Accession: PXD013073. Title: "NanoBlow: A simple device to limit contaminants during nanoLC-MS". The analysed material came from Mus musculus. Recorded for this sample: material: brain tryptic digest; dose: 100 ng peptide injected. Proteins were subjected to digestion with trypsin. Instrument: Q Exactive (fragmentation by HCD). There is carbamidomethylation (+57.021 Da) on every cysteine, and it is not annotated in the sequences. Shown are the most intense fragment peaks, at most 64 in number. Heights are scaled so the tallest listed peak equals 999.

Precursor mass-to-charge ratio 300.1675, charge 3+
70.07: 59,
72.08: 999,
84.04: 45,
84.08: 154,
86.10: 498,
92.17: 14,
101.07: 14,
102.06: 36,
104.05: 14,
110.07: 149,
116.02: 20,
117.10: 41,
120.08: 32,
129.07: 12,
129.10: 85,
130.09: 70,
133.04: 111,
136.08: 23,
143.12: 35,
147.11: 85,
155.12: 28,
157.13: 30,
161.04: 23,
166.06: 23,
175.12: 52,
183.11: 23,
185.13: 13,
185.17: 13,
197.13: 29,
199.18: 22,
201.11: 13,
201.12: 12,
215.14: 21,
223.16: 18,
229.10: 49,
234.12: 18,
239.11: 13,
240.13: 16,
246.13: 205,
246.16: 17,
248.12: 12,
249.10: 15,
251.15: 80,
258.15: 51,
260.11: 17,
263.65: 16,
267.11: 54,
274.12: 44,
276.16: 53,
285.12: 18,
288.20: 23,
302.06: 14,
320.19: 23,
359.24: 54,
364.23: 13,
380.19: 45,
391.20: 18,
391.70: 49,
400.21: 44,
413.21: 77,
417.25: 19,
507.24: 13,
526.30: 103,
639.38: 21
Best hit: VCLLHEK
Conf.: high, 99%
Runners-up: none in contention
Monoisotopic mass: 897.4742 Da | Precursor error: +7.2 ppm | Cleavages seen: 6 of 6 | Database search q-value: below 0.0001 | Source protein: Albumin (Alb, P07724) | Protein positions: 484-490 | Measured neutral mass: 897.481 Da | Order not fixed by the main ion series: none
Explained peaks: 72.08 (imm V), 84.04 (imm E-H2O), 84.08 (imm K-NH3), 86.10 (imm L/I), 102.06 (imm E), 110.07 (imm H), 129.10 (y_1-H2O), 130.09 (y_1-NH3), 133.04 (imm C(cam)), 147.11 (y_1), 223.16 (internal LH-CO), 239.11 (internal HE-CO), 246.13 (internal CL-CO), 249.10 (internal HE-H2O), 251.15 (internal LH), 258.15 (y_2-H2O), 260.11 (b_2), 263.65 (y_4^2), 267.11 (internal HE), 274.12 (internal CL), 276.16 (y_2), 320.19 (y_5^2), 364.23 (internal LLH), 380.19 (internal LHE), 391.20 (y_6-H2O^2), 391.70 (y_6-NH3^2), 400.21 (y_6^2), 413.21 (y_3), 526.30 (y_4), 639.38 (y_5)